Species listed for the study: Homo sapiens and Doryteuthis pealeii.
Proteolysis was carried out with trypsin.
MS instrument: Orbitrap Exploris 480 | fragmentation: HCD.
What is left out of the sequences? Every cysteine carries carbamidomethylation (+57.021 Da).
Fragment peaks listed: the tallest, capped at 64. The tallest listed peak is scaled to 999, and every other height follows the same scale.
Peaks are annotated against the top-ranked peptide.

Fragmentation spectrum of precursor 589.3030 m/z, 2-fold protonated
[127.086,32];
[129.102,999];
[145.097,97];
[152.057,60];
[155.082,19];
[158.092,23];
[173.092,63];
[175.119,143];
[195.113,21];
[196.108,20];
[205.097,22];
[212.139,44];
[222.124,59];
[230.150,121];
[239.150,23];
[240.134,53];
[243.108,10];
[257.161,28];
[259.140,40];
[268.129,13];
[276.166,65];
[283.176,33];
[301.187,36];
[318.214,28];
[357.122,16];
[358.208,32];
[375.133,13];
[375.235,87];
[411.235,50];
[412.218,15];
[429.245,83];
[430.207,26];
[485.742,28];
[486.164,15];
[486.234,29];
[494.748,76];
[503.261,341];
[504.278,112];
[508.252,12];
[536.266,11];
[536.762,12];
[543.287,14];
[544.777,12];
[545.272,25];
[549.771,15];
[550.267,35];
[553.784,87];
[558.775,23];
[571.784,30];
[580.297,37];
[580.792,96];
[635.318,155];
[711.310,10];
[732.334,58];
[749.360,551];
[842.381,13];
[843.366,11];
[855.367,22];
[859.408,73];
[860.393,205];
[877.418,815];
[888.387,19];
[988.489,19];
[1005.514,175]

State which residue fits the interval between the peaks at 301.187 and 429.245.
The gap equals 128.058 and corresponds to glutamine (Q), which has a residue mass of 128.059.

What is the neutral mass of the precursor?
That works out to 1176.591 Da: (m/z − 1.00728) × 2.

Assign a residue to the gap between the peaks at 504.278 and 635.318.
A residue mass of 131.040, that of methionine (M), matches the observed gap of 131.040.

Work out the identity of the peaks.
175.119 = y(1) +R, 276.166 = y(2) +T, 375.235 = y(3) +V, 504.278 = y(4) +E, 635.318 = y(5) +M, 749.360 = y(6) +N, 877.418 = y(7) +Q, 1005.514 = y(8) +K, 503.261 = y(8)++, 553.784 = y(9)++ +T, 173.092 = b(2) +AT, 301.187 = b(3) +K, 429.245 = b(4) +Q, 543.287 = b(5) +N, 158.092 = y(1)-NH3, 259.140 = y(2)-NH3, 358.208 = y(3)-NH3, 732.334 = y(6)-NH3, 859.408 = y(7)-H2O, 860.393 = y(7)-NH3, 430.207 = y(7)-H2O++, 988.489 = y(8)-NH3, 494.748 = y(8)-NH3++, 544.777 = y(9)-H2O++, 545.272 = y(9)-NH3++, 155.082 = b(2)-H2O, 283.176 = b(3)-H2O, 411.235 = b(4)-H2O, 412.218 = b(4)-NH3, 145.097 = a(2), 580.297 = precursor-H2O++, 580.792 = precursor-NH3++, 212.139 = internal-TK-H2O, 230.150 = internal-TK, 243.108 = internal-QN, 257.161 = internal-KQ, 357.122 = internal-NME-H2O, 375.133 = internal-NME

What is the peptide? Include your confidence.
- ATKQNMEVTR, probability 0.99